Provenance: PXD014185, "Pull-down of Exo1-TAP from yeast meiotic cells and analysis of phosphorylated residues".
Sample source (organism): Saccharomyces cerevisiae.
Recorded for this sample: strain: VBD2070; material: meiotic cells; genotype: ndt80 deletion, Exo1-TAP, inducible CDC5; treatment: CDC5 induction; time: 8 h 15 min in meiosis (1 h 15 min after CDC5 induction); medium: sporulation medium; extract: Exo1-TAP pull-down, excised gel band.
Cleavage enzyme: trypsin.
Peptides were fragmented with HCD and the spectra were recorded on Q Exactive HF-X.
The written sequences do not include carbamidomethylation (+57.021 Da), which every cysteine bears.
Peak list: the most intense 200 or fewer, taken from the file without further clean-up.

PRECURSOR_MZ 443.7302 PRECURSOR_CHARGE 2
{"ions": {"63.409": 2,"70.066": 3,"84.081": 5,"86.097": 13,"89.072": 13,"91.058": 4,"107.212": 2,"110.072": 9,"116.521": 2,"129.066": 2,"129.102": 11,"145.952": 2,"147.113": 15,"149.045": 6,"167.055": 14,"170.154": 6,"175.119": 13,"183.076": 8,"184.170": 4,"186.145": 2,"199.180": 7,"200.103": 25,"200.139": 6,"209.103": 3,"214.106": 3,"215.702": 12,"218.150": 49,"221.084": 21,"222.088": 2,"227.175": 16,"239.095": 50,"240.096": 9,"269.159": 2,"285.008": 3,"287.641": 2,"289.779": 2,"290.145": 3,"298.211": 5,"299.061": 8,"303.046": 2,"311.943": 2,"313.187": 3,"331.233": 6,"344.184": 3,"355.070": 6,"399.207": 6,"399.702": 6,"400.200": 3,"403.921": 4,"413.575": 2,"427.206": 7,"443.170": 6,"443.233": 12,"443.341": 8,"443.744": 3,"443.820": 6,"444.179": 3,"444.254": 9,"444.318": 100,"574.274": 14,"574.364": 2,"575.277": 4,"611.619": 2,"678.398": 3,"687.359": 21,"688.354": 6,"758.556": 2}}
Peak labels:
* 175.119 = y1 +R
* 290.145 = y2 +D
* 427.206 = y3 +H
* 574.274 = y4 +F
* 287.641 = y4++
* 687.359 = y5 +L
* 344.184 = y5++
* 200.103 = b2 +AQ
* 313.187 = b3 +L
* 399.207 = y6-H2O++
* 399.702 = y6-NH3++
* 183.076 = b2-NH3
* 86.097 = L/I immonium
* 110.072 = H immonium
* 400.200 = y6-NH3++ iso1
* 575.277 = y4 iso1
Peptide call: AQLFHDR, 0.98
Chemical formula: C39H59N13O11; Error: +0.2 ppm; Explained intensity: 23%; Backbone bonds with an ion: 5 of 6; From protein: Isocitrate lyase (ICL1, P28240); Species: Saccharomyces cerevisiae; Neutral mass: 885.446 Da